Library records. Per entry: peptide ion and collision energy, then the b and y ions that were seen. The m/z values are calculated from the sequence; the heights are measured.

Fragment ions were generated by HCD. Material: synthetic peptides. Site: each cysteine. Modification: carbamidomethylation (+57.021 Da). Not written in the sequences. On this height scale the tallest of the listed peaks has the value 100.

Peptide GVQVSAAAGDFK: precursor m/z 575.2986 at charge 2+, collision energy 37
147.113   21.0 <y1+>
157.097   52.0 <b2+>
285.156   85.0 <b3+>
294.181   100.0 <y2+>
384.224   5.0 <b4+>
409.208   15.0 <y3+>
466.230   41.0 <y4+>
471.256   1.0 <b5+>
537.267   50.0 <y5+>
608.304   50.0 <y6+>
679.341   31.0 <y7+>
766.373   87.0 <y8+>
865.441   33.0 <y9+>
993.500   5.0 <y10+>

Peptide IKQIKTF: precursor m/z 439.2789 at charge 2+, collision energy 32
166.086   100.0 <y1+>
242.186   41.0 <b2+>
267.134   27.0 <y2+>
370.245   45.0 <b3+>
382.737   64.0 <y6++>
395.229   68.0 <y3+>
508.313   22.0 <y4+>
636.372   54.0 <y5+>
764.466   25.0 <y6+>

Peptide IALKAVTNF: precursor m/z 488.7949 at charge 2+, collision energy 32
166.086   100.0 <y1+>
185.128   80.0 <b2+>
280.129   21.0 <y2+>
298.213   11.0 <b3+>
381.177   8.0 <y3+>
426.307   15.0 <b4+>
480.245   3.0 <y4+>
497.345   30.0 <b5+>
551.282   3.0 <y5+>
596.413   32.0 <b6+>
679.377   11.0 <y6+>
697.461   21.0 <b7+>
792.461   43.0 <y7+>
811.504   11.0 <b8+>
863.499   31.0 <y8+>

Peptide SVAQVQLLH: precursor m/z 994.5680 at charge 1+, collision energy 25
156.077   13.0 <y1+>
187.108   3.0 <b2+>
269.161   11.0 <y2+>
382.245   31.0 <y3+>
386.203   24.0 <b4+>
485.272   36.0 <b5+>
510.303   37.0 <y4+>
609.372   23.0 <y5+>
613.330   39.0 <b6+>
726.414   100.0 <b7+>
737.430   8.0 <y6+>
808.468   23.0 <y7+>
839.499   68.0 <b8+>

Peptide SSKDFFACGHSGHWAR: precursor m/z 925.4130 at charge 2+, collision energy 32
175.119   29.0 <y1+>
246.156   16.0 <y2+>
418.193   38.0 <b4+>
565.262   16.0 <b5+>
626.316   22.0 <y5+>
713.348   39.0 <y6+>
716.820   27.0 <y12++>
838.381   26.0 <y14++>
850.407   28.0 <y7+>
907.428   69.0 <y8+>
1067.459   72.0 <y9+>
1138.496   100.0 <y10+>
1285.564   92.0 <y11+>
1432.633   52.0 <y12+>
1547.660   27.0 <y13+>

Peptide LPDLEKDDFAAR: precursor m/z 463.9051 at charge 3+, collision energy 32
175.119   21.0 <y1+>
211.144   6.0 <b2+>
232.634   2.0 <y4++>
246.156   13.0 <y2+>
317.193   34.0 <y3+>
326.171   24.0 <b3+>
411.709   33.0 <y7++>
464.262   82.0 <y4+>
476.230   16.0 <y8++>
532.772   43.0 <y9++>
572.780   1.0 <b10++>
579.289   43.0 <y5+>
590.286   100.0 <y10++>
638.812   76.0 <y11++>
694.315   75.0 <y6+>
822.410   62.0 <y7+>
951.453   38.0 <y8+>
1064.537   17.0 <y9+>
1179.564   10.0 <y10+>

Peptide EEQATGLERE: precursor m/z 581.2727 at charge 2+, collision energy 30
148.060   15.0 <y1+>
259.092   18.0 <b2+>
304.162   17.0 <y2+>
352.682   4.0 <y6++>
387.151   11.0 <b3+>
433.204   26.0 <y3+>
452.230   6.0 <y8++>
458.188   3.0 <b4+>
546.288   16.0 <y4+>
603.310   87.0 <y5+>
704.357   100.0 <y6+>
775.394   61.0 <y7+>
903.453   27.0 <y8+>

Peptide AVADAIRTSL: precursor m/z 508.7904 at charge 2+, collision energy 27
132.102   2.0 <y1+>
171.113   36.0 <b2+>
219.134   2.0 <y2+>
242.150   6.0 <b3+>
320.182   1.0 <y3+>
357.177   4.0 <b4+>
423.738   3.0 <y8++>
428.214   2.0 <b5+>
473.272   1.0 <y9++>
476.283   10.0 <y4+>
589.367   12.0 <y5+>
660.404   19.0 <y6+>
697.399   3.0 <b7+>
775.431   30.0 <y7+>
798.447   2.0 <b8+>
846.468   100.0 <y8+>
885.479   3.0 <b9+>
945.536   2.0 <y9+>

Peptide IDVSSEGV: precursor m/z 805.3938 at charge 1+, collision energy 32
118.086   11.0 <y1+>
175.108   25.0 <y2+>
229.118   100.0 <b2+>
304.150   19.0 <y3+>
328.187   70.0 <b3+>
391.182   19.0 <y4+>
415.219   34.0 <b4+>
478.214   17.0 <y5+>
502.251   14.0 <b5+>
577.283   9.0 <y6+>
631.293   6.0 <b6+>
688.315   10.0 <b7+>

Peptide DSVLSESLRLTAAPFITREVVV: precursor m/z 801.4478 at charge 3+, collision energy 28
118.086   14.0 <y1+>
203.066   11.0 <b2+>
217.155   26.0 <y2+>
302.135   34.0 <b3+>
408.253   3.0 <y7++>
415.219   17.0 <b4+>
494.259   18.0 <b9++>
502.251   4.0 <b5+>
530.313   58.0 <y9++>
550.801   4.0 <b10++>
565.832   4.0 <y10++>
601.325   14.0 <b11++>
636.843   7.0 <b12++>
672.362   10.0 <b13++>
702.414   12.0 <y6+>
786.467   6.0 <y14++>
815.499   20.0 <y7+>
843.009   8.0 <y15++>
951.046   25.0 <y17++>
962.567   16.0 <y8+>
979.539   5.0 <b18++>
994.562   91.0 <y18++>
1044.060   31.0 <b19++>
1051.104   68.0 <y19++>
1059.620   100.0 <y9+>
1093.594   72.0 <b20++>
1100.639   12.0 <y20++>
1130.657   10.0 <y10+>
1143.129   36.0 <b21++>
1272.679   7.0 <b12+>
1343.717   30.0 <b13+>

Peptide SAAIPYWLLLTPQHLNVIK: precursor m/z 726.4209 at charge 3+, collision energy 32
147.113   4.0 <y1+>
159.076   43.0 <b2+>
230.114   100.0 <b3+>
260.197   4.0 <y2+>
343.198   9.0 <b4+>
359.265   2.0 <y3+>
473.308   5.0 <y4+>
474.785   5.0 <y8++>
525.309   3.0 <y9++>
586.392   3.0 <y5+>
638.393   4.0 <y11++>
694.935   3.0 <y12++>
723.451   6.0 <y6+>
787.974   7.0 <y13++>
851.510   2.0 <y7+>
869.506   7.0 <y14++>
918.033   14.0 <y15++>
948.562   47.0 <y8+>
974.575   1.0 <y16++>
1049.610   31.0 <y9+>
1162.694   27.0 <y10+>
1275.778   18.0 <y11+>
1388.862   8.0 <y12+>
1574.942   3.0 <y13+>